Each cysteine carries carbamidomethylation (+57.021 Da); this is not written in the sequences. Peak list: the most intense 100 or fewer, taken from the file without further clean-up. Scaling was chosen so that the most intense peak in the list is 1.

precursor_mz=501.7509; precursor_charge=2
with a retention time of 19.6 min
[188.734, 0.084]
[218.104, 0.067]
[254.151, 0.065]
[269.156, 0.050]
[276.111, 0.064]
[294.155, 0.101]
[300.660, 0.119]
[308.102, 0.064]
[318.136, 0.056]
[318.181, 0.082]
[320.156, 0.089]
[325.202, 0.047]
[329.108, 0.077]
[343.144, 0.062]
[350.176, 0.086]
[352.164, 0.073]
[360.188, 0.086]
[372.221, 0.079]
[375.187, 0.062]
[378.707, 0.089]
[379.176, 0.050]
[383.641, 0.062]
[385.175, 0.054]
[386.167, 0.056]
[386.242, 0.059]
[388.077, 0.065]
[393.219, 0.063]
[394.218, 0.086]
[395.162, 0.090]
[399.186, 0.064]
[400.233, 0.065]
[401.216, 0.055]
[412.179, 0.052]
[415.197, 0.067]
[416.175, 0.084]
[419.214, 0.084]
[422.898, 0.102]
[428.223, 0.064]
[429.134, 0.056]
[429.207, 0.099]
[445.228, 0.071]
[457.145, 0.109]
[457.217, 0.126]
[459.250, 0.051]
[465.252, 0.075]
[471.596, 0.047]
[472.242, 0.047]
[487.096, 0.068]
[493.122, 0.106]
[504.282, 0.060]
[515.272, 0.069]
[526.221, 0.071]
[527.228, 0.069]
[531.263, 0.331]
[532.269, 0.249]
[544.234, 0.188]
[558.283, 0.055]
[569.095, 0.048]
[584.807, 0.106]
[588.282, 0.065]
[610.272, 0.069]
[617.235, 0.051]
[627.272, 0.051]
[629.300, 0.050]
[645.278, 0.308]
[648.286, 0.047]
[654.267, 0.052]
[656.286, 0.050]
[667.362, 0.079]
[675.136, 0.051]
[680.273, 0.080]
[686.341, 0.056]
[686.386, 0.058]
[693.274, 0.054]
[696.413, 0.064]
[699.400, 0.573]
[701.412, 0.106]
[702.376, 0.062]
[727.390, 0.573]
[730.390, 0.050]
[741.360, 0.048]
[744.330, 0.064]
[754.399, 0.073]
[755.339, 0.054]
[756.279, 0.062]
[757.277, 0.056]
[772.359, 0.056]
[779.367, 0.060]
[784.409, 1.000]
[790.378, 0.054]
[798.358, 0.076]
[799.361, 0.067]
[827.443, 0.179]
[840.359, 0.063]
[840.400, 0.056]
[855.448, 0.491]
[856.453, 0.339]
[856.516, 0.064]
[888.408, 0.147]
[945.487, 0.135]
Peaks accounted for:
- y4, 375.187
- y5, 472.242
- y9, 945.487
- b5, 531.263
- b7, 727.390
- b8, 784.409
- b9, 855.448
- b9 2+, 428.223
- b3-NH3, 294.155
- b9-H2O 2+, 419.214
- PVG internal, 254.151
- PGYP internal, 415.197
- b9 M+1, 856.453
Call: GRPGYPVGAE (0.98)
Formula: C44H67N13O14
Mass error: -5.8 ppm
Backbone bonds with an ion: 6 of 9
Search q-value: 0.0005
Protein match: Leucyl aminopeptidase (CCNA_03032, A0A0H3CDR6)
Observed mass: 1001.487 Da
Peptide ends: one end was not made by the enzyme
Stretches of unproven order: R2-Y5

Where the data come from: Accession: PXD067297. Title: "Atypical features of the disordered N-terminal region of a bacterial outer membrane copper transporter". The sample was taken from Caulobacter vibrioides NA1000. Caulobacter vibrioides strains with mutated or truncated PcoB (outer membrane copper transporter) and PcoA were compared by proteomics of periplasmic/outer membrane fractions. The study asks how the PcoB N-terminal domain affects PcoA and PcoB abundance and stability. Conditions of this sample: strain: NA1000; medium: PYE. For digestion, trypsin was used. Run on timsTOF Pro.